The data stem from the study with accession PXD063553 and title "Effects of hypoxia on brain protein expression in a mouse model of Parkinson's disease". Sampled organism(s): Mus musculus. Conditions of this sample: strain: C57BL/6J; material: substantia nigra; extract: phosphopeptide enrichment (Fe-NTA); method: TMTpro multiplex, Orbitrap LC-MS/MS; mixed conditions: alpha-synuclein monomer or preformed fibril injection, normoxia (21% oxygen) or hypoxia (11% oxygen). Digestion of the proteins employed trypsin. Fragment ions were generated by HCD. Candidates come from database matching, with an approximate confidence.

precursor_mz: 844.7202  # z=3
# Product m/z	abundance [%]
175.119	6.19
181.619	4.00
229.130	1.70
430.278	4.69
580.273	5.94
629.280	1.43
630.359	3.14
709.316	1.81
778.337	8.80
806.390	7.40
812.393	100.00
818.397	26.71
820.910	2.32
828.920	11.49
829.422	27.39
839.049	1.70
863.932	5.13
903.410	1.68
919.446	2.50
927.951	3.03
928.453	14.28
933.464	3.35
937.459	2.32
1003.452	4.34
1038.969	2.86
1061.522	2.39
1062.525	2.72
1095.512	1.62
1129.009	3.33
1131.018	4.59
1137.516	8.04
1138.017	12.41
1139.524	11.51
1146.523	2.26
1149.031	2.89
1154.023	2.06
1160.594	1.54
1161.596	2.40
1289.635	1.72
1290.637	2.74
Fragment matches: 175.119 -> y1, 229.130 -> y2-NH3, 430.278 -> y4, 580.273 -> b2, 630.359 -> y6, 709.316 -> b3, 778.337 -> b4-H3PO4, 828.920 -> y15^2+, 839.049 -> precursor-NH3^3+, 903.410 -> y16-H2O^2+, 927.951 -> y17-H3PO4^2+, 933.464 -> y9, 1061.522 -> y10, 1062.525 -> y10 isotope, 1160.594 -> y11, 1289.635 -> y12
Suggested sequence: [+304.2071]-C[+57.0215]DES[+79.9663]PNREVQSSEAEALAR, confident, 99%
Modifications: a TMTpro tag on the N-terminus, carbamidomethylation on C1 and phosphorylation on S4 | Calculated monoisotopic mass: 2531.1284 Da | Error: +4.1 ppm | Bond coverage: 10 of 18 | Protein match: GTP-binding protein Di-Ras2 (Diras2, Q5PR73) | Protein positions: 123-141 | Neutral mass: 2531.139 Da | Residues whose order the peaks leave open: C1-D2, P5-R7, S11-E13, A14-E15, A16-A18